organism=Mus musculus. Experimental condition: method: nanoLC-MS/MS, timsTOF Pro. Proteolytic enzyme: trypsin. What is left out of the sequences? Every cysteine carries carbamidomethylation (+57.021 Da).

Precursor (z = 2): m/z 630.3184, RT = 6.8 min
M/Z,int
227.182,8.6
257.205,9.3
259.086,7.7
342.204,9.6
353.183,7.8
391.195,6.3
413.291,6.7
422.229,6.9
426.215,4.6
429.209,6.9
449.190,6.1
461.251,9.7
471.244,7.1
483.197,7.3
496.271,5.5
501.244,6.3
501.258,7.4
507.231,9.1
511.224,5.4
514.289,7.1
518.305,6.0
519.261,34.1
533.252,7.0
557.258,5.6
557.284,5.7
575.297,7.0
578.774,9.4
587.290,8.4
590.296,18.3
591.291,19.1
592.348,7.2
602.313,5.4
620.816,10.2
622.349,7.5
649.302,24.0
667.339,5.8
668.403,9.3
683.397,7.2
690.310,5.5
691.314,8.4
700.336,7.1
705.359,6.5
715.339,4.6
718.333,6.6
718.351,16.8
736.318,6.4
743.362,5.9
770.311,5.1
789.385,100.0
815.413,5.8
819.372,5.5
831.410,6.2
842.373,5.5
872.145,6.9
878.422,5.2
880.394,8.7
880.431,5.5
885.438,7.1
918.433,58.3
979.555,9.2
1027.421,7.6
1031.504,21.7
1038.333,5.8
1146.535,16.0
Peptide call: LDLEAQAQESR
How sure: firm
Close rivals: n/a
Elemental formula: C51H86N16O21
Calculated monoisotopic mass: 1258.6153 Da
Matched intensity: 44%
Bond coverage: 8 of 10
Species: Mus musculus
Observed mass: 1258.622 Da
Assigned peaks: b3 342.204; y3 391.195; b4 471.244; y4-H2O 501.244; y4 519.261; y5 590.296; y6-H2O 700.336; y6 718.351; y7 789.385; y8 918.433; y9 1031.504; y10 1146.535